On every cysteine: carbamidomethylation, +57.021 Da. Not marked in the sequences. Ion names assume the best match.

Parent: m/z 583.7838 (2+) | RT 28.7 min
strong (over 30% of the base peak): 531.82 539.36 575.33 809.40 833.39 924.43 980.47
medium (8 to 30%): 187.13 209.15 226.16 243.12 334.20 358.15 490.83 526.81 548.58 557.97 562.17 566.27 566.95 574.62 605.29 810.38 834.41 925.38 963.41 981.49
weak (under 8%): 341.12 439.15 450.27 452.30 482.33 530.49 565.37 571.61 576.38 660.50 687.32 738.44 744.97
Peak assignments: y_2 187.13; b_2-NH3 226.16; b_2 243.12; y_3 334.20; b_3-NH3 341.12; b_3 358.15; b_8²⁺ 490.83; y_9²⁺ 526.81; b_9²⁺ 539.36; b_5 562.17; parent-H2O²⁺ 574.62; y_5 605.29; y_7 809.40; y_7 isotope 810.38; b_7 833.39; b_7 isotope 834.41; y_8 924.43; y_8 isotope 925.38; b_8-NH3 963.41; b_8 980.47; b_8 isotope 981.49
Best hit: NKDGFRDFPA (confidence 0.99)
Intensity explained: 67%
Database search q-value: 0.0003
Organism: Homo sapiens
Order not fixed by the main ion series: G4-F5, R6-D7

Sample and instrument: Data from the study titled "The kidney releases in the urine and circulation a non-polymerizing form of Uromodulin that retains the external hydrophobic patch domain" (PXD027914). The sample was taken from Homo sapiens. Sample conditions: method: Orbitrap Fusion Lumos, chymotrypsin digest, CID. Proteolysis: chymotrypsin. Fragmentation: CID. Fragment m/z values are accurate only to about 0.5.